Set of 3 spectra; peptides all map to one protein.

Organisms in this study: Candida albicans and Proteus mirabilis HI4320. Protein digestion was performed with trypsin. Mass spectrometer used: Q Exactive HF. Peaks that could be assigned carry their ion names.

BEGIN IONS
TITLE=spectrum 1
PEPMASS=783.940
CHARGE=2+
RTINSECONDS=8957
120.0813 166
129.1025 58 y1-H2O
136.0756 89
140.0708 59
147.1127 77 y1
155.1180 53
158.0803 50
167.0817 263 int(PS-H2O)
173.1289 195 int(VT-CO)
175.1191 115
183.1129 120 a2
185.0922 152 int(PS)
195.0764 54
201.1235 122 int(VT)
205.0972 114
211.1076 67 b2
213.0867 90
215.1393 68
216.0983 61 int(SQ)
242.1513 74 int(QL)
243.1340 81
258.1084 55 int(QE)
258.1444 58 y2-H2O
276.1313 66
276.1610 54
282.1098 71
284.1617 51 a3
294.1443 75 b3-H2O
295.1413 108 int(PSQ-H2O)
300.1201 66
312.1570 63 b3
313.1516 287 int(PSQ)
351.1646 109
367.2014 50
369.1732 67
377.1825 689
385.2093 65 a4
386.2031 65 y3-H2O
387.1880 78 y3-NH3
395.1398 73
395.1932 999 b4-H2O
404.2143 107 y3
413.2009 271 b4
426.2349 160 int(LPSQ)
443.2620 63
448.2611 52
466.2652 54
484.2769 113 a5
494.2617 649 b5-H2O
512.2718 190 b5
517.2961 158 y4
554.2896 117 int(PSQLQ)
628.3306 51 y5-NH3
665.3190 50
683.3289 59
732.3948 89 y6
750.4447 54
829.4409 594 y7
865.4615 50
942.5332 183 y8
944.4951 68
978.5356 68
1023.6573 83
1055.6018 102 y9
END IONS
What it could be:
- [Gln->pyro-Glu]-QVTTVLLPSQLQEK, 99%

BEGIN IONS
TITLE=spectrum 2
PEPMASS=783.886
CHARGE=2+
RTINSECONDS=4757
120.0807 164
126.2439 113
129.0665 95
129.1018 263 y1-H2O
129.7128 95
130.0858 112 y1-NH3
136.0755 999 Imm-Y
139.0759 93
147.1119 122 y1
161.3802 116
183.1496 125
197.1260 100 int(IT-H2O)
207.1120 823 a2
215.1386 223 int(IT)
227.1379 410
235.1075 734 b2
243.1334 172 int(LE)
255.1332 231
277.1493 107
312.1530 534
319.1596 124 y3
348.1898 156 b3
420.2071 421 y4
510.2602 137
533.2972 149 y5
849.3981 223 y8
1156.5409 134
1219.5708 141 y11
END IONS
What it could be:
- AYLEQLDSNITGDK, 99%

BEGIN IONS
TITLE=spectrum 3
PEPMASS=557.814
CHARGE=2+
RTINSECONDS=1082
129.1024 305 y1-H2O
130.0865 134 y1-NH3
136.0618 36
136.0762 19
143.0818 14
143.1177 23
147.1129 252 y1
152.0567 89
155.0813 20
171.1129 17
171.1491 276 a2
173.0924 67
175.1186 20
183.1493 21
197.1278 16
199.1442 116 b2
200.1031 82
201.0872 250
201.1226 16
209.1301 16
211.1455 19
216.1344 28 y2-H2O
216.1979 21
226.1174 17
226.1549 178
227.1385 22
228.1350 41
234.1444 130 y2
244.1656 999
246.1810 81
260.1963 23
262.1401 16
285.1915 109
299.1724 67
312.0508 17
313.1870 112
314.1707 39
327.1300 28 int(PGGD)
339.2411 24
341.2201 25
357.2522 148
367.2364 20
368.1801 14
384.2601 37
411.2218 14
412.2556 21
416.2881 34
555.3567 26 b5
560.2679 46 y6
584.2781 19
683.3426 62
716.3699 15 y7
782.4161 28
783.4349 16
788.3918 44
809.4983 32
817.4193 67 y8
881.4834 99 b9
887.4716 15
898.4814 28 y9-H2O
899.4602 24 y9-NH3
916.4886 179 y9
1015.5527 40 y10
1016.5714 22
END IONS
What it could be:
- VVVTRPGGDSK, 99%

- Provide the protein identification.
  Lipopolysaccharide export system protein LptA (lptA, B4EXK0, Proteus mirabilis).

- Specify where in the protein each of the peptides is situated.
  VVVTRPGGDSK (68-78), AYLEQLDSNITGDK (123-136), QVTTVLLPSQLQEK (155-168).

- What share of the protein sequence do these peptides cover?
  22%, that is 39 of 177 residues.